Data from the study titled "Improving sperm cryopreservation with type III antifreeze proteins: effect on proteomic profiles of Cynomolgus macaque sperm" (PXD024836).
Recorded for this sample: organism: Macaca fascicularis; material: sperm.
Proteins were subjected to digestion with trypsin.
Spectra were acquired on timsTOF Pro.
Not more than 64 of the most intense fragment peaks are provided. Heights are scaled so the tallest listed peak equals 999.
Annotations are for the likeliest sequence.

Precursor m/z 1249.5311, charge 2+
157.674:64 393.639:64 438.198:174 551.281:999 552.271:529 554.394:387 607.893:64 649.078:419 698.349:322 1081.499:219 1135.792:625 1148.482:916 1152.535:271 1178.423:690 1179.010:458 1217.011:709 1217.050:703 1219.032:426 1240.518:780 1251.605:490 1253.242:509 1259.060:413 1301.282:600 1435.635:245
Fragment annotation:
438.198,y4
551.281,y5 +I
698.349,y6 +F
1435.635,y12
1240.518,precursor-17^2
Best match: SDKGEEQC[Carbamidomethyl]QDHQELDFISGM[Oxidation]K via the M+1 peak
Estimated confidence: 25%
Next best: SDKGEEQC[Carbamidomethyl]Q[Deamidated]DHQELDFISGM[Oxidation]K, probability 20%; SDKGEEQ[Deamidated]C[Carbamidomethyl]QDHQELDFISGM[Oxidation]K, probability 15%
The extra dalton could be deamidation or an isotope peak.